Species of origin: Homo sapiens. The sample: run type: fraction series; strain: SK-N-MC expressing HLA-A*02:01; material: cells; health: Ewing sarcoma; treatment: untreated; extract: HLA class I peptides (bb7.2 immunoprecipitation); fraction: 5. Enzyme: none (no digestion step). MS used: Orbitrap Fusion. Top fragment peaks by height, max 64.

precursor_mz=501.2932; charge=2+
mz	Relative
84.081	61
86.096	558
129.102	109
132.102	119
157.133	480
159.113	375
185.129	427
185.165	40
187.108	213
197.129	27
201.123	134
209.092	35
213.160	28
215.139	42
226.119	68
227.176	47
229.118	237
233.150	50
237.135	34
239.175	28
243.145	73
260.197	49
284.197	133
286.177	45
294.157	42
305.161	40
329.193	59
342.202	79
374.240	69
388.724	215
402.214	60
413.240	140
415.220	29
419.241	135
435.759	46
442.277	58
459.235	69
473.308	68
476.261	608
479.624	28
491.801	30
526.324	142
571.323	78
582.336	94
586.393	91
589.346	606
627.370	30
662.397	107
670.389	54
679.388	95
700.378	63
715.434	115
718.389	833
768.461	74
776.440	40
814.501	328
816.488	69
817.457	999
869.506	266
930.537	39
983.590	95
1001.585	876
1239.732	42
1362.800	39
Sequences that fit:
- ALVEIGPRF (prob. 0.99)
PTMs: none
Mass error: +1.3 ppm
Bond coverage: 6 of 8
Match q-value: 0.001
Taxon: Homo sapiens
Neutral mass: 1000.572 Da
Residues whose order the peaks leave open: P7-F9
Identified fragments:
m/z 419.241: y3
m/z 476.261: y4
m/z 589.346: y5
m/z 718.389: y6
m/z 817.457: y7
m/z 930.537: y8
m/z 185.129: b2
m/z 284.197: b3
m/z 413.240: b4
m/z 526.324: b5
m/z 305.161: y2-NH3
m/z 402.214: y3-NH3
m/z 459.235: y4-NH3
m/z 700.378: y6-H2O
m/z 157.133: a2
m/z 1001.585: precursor
m/z 185.165: internal LV-CO
m/z 201.123: internal VE-CO
m/z 213.160: internal LV
m/z 229.118: internal VE
m/z 342.202: internal LVE
m/z 86.096: Imm-L/I
Probable second peptide in the scan: SVVELVNKL (2+), giving y1 132.102, b2 187.108, y2 260.197, b3 286.177, y3 374.240, b4 415.220, y4 473.308, y5 586.393, b6 627.370, y6 715.434, y7 814.501, b8 869.506